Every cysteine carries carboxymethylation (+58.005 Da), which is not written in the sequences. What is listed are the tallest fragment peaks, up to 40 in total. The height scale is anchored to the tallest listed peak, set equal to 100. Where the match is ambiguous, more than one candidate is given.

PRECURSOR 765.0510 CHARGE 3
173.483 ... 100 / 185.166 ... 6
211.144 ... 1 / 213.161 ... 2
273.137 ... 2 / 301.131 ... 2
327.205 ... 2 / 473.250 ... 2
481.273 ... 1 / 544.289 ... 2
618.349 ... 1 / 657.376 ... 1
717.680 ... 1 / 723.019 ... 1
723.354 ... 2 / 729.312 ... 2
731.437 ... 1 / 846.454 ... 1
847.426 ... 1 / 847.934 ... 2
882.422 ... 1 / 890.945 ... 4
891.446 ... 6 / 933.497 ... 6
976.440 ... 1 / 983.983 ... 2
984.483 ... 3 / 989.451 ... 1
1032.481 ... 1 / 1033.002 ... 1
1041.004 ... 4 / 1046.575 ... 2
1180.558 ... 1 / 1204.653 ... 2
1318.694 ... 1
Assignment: LVNWSCTLNSAISDIEVDKK
Probability correct: 0.99
Modified residues: only the fixed ones | Molecular formula: C99H161N25O35S | Precursor error: +0.2 ppm | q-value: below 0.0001 | Observed mass: 2292.131 Da
Fragment ions:
  185.166 a2
  933.497 y8
  891.446 y16²⁺ iso1
  890.945 y16²⁺
  1041.004 y18²⁺
  984.483 y17²⁺ iso1
  1204.653 y11
  213.161 b2
  1046.575 y9
  983.983 y17²⁺
  327.205 b3
  847.934 y15²⁺ iso1
  1318.694 y12
  731.437 y6
  1032.481 y18-NH3²⁺
  847.426 y15²⁺
  618.349 y5
  882.422 y16-NH3²⁺
  846.454 y7

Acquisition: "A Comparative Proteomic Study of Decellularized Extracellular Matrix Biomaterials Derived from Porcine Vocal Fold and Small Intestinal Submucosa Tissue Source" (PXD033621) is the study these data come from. Organism: Sus scrofa. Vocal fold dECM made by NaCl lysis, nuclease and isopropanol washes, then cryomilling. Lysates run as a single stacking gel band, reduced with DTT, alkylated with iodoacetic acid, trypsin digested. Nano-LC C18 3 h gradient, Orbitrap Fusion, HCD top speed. Conditions of this sample: material: vocal fold; treatment: decellularized. Proteins were cut into peptides with trypsin. Acquired on Orbitrap Fusion.